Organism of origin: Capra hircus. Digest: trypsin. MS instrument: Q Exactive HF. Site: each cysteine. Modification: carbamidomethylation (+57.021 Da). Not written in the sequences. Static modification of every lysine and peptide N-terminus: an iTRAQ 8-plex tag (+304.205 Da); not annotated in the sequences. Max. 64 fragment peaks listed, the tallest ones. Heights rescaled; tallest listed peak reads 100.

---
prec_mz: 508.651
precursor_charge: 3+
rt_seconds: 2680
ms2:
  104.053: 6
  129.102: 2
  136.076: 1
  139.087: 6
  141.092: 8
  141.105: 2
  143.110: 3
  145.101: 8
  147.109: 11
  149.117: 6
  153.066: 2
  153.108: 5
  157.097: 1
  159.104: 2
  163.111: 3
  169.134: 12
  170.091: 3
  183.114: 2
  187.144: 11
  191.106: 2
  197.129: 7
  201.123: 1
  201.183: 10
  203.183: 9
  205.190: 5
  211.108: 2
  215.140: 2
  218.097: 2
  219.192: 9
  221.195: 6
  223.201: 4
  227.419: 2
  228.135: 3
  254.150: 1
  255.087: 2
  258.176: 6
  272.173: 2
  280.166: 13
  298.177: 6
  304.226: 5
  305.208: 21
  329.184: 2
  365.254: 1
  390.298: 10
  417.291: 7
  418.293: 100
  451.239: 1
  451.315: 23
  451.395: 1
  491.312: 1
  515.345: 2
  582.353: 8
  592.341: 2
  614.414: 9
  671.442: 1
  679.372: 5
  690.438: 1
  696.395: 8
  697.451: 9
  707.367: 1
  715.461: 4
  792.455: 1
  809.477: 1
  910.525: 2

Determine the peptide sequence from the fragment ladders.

The precursor, m/z 508.651 with charge state 3+, has neutral mass 1522.931 Da.

Series: y; read from: C-terminus; start: water plus a proton (19.018):
y1 451.315: +432.297 = K(+304.21)
y2 582.353: +131.038 = M
y3 696.395: +114.042 = N
y4 809.477: +113.082 = L/I
y5 910.525: +101.048 = T
Delta mass, final y ion to intact peptide (MH+): 613.41 = residues not identified by this step

b series | from N-terminus | start H+ (1.007):
b1 418.293: +417.286 = L/I with the terminal +304.21
b2 515.345: +97.052 = P
b3 614.414: +99.069 = V
b4 715.461: +101.047 = T

Peptide matched to the spectrum: IPVTLNMK, computed mass 1522.937 Da. Note that the steps do not separate L from I.

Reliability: very high
Labelled peaks: immonium M at 104.05 | internal PV-CO at 169.13 | internal PV at 197.13 | internal VT at 201.12 | intact tag at 305.21 | a_1 at 390.30 | b_1 at 418.29 | y_1 at 451.32 | b_2 at 515.35 | y_2 at 582.35 | b_3 at 614.41 | y_3-NH3 at 679.37 | y_3 at 696.40 | b_4-H2O at 697.45 | b_4 at 715.46 | y_4-NH3 at 792.46 | y_4 at 809.48 | y_5 at 910.53